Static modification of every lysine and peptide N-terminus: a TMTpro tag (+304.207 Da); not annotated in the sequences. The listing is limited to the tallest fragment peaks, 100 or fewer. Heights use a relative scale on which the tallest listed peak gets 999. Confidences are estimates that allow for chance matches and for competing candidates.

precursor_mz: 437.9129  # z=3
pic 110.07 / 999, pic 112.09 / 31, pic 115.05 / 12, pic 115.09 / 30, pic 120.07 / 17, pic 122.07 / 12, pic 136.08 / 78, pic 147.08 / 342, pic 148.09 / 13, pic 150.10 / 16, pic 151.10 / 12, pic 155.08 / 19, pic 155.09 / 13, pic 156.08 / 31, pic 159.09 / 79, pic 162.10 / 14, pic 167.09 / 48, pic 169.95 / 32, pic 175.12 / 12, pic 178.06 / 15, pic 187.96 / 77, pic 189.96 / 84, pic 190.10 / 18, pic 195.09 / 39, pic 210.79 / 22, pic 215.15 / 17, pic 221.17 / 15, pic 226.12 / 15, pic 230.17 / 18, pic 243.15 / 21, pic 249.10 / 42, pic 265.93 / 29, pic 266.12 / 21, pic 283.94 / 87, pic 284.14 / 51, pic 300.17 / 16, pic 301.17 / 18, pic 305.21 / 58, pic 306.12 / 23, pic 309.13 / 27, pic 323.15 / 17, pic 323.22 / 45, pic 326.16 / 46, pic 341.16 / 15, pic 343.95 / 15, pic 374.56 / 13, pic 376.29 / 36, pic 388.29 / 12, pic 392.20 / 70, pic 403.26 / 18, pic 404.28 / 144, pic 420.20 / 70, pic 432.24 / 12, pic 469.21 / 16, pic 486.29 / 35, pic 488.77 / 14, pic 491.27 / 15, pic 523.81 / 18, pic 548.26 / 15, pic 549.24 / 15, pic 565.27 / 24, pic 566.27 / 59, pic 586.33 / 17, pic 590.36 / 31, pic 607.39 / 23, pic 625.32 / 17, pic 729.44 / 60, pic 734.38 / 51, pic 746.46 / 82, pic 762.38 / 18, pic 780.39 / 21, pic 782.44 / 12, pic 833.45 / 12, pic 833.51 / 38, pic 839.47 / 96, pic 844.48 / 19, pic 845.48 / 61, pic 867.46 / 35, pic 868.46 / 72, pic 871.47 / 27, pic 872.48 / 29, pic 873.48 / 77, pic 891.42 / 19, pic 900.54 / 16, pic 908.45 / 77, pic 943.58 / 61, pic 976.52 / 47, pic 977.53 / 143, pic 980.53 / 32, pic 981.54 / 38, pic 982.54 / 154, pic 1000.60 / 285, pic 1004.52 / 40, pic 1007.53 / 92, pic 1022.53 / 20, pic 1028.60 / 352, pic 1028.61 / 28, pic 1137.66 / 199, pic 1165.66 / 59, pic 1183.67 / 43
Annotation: 147.08 -> y1 +Q; 284.14 -> y2 +H; 341.16 -> y3 +G; 469.21 -> y5 +GA; 566.27 -> y6 +P; 908.45 -> y8 +WR; 404.28 -> b1 +V; 590.36 -> b2 +W; 746.46 -> b3 +R; 900.54 -> b5 +PG; 486.29 -> b6(2+) +A; 1028.60 -> b7 +G; 1165.66 -> b8 +H; 266.12 -> y2-H2O; 323.15 -> y3-H2O; 549.24 -> y6-NH3; 891.42 -> y8-NH3; 729.44 -> b3-NH3; 376.29 -> a1; 1000.60 -> a7; 1137.66 -> a8; 432.24 -> p-NH3(3+); 155.08 -> internal PG; 167.09 -> internal GH-CO; 195.09 -> internal GH; 226.12 -> internal PGA; 420.20 -> internal PGAGH; 110.07 -> immonium H; 112.09 -> immonium R-NH3; 159.09 -> immonium W; 305.21 -> intact tag
Rank 1: VWRPGAGHQ - 0.99
Calculated mass: 1310.7168 Da; Explained intensity: 57%; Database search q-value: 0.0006; Organism: Homo sapiens; Measured neutral mass: 1310.717 Da; Order not fixed by the main ion series: none

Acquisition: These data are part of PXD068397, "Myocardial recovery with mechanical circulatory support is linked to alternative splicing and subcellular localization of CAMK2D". Species sampled: Homo sapiens. The proteins underwent trypsin digestion. Data acquired on Q Exactive HF-X. Fragments with a clear isotope pattern were recalculated as singly charged ions.